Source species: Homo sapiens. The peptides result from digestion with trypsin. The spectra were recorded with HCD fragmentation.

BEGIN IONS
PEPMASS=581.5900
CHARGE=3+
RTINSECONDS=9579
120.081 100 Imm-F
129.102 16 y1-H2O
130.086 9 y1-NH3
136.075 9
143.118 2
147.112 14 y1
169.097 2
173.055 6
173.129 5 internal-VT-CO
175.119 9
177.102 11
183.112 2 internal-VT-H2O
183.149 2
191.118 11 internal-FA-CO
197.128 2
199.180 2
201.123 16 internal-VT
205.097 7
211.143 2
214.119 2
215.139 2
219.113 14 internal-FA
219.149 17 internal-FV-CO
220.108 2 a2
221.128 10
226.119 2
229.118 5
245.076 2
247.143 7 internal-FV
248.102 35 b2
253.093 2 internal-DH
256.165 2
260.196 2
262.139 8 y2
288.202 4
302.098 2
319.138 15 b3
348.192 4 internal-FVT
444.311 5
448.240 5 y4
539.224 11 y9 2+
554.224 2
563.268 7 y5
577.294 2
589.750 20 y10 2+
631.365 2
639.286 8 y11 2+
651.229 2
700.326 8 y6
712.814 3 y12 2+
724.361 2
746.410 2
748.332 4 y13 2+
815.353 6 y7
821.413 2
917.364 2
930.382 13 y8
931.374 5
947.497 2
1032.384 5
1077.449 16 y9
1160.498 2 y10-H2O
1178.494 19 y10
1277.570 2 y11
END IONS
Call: (+43.01)-GFAFVTFDDHDSVDK (99%)
Mods: carbamylation on the N-terminus
Formula: C78H107N19O27
Error: -5.9 ppm
Cleavages seen: 12 of 14
Observed mass: 1741.748 Da